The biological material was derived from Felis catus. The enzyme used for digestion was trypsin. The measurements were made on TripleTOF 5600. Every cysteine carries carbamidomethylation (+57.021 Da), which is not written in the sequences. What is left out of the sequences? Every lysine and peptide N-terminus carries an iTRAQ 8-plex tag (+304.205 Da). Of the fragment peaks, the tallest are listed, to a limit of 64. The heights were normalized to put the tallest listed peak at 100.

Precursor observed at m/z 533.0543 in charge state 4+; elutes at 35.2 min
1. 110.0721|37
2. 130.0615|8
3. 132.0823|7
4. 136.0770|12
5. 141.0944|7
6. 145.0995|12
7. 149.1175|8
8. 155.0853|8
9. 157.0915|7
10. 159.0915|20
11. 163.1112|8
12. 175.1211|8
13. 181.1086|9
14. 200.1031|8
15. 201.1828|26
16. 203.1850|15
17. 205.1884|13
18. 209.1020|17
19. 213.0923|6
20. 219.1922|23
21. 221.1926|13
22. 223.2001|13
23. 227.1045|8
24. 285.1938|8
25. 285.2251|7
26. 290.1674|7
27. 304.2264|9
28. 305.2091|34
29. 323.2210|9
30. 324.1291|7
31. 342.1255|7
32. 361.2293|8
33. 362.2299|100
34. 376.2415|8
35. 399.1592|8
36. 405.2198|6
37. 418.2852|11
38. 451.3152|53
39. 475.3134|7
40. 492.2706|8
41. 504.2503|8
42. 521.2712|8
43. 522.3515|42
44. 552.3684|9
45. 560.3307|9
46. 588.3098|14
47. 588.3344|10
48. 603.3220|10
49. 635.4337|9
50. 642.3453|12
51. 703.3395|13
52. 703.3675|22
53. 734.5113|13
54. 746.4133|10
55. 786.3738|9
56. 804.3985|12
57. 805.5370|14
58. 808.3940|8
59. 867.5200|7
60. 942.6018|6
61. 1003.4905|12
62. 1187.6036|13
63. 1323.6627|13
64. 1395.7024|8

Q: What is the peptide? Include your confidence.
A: GPEDTAQLAHAVLAK
Conf.: 99%

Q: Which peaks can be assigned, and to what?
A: immonium H at 110.0721, int. AH-CO at 181.1086, int. AQ at 200.1031, int. AH at 209.1020, intact tag at 305.2091, int. PED at 342.1255, b1 at 362.2299, y8^3+ at 376.2415, y1 at 451.3152, y2 at 522.3515, a3 at 560.3307, b3 at 588.3344, y3 at 635.4337, b4 at 703.3395, y4 at 734.5113, b5-H2O at 786.3738, b5 at 804.3985, y5 at 805.5370, y6 at 942.6018, b7 at 1003.4905, b9 at 1187.6036, b11 at 1395.7024